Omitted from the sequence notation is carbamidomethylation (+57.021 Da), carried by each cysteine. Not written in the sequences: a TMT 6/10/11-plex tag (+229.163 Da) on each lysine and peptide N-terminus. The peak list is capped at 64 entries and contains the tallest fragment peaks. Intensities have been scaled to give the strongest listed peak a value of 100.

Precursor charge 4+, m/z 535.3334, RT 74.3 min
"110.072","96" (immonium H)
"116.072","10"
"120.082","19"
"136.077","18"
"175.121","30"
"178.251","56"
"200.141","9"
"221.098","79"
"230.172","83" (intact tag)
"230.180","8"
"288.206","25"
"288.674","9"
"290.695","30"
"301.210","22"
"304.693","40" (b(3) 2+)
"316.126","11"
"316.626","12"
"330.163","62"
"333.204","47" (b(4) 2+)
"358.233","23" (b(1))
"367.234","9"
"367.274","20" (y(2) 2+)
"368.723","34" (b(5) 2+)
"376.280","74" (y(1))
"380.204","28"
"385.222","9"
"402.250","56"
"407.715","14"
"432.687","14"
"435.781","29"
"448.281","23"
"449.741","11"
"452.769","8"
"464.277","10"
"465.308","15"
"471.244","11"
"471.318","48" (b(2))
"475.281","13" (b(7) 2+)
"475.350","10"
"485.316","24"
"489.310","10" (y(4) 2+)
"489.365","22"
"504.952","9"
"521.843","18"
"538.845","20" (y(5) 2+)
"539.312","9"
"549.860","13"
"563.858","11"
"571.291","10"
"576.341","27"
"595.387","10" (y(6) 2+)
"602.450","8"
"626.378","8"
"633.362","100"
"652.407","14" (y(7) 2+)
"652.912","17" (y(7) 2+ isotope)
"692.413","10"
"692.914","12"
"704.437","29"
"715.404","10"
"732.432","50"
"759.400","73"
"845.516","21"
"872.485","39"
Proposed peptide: QLHGAVNLVEDKK [99%]
Calculated monoisotopic mass: 2137.2828 Da; Matched intensity: 32%; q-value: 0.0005; Protein's organism: Desulfitobacterium hafniense; Measured neutral mass: 2137.304 Da; Residues whose order the peaks leave open: E10-D11

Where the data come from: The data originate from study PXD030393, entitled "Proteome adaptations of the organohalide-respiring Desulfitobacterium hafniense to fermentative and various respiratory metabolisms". organism=Desulfitobacterium hafniense DCB-2. Sample details: strain: DCB-2; material: cells; extract: OFF-Gel peptide fraction; fraction: 09. Digestion of the proteins employed trypsin. Recorded with HCD fragmentation (instrument: Orbitrap Fusion Lumos).